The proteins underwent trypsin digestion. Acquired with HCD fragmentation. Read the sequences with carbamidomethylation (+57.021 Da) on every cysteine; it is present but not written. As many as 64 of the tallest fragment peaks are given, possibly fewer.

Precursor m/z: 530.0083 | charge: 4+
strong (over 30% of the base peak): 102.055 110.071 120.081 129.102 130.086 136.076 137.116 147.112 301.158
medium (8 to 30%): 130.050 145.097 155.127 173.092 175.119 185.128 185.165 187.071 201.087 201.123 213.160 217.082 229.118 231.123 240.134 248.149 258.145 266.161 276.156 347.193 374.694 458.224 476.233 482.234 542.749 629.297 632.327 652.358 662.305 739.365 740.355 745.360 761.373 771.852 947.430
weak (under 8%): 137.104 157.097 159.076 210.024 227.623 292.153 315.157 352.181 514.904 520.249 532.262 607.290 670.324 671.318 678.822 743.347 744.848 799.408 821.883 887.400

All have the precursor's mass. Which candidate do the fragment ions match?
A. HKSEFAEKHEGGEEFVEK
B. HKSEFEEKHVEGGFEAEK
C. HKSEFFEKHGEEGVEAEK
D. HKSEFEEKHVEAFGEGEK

HKSEFFEKHGEEGVEAEK, option C. How many b and y ions match? 7 for A, 10 for B, 18 for C and 8 for D.

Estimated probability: 99%
Explained peaks: 102.06 E immonium | 110.07 H immonium | 120.08 F immonium | 129.10 y1-H2O | 130.09 y1-NH3 | 147.11 y1 | 157.10 internal GV | 159.08 internal GE-CO | 173.09 internal EA-CO | 187.07 internal GE | 201.09 internal EA | 201.12 internal VE-CO | 217.08 internal SE | 229.12 internal VE | 248.15 b2-H2O | 258.15 y2-H2O | 266.16 b2 | 276.16 y2 | 315.16 b5++ | 347.19 y3 | 458.22 y4-H2O | 476.23 y4 | 482.23 b4 | 514.90 b13+++ | 542.75 y10++ | 629.30 b5 | 632.33 y6 | 662.31 y12-H2O++ | 671.32 y12++ | 678.82 b11++ | 743.35 b12++ | 744.85 y13++ | 761.37 y7 | 771.85 b13++ | 887.40 b7-H2O | 947.43 y9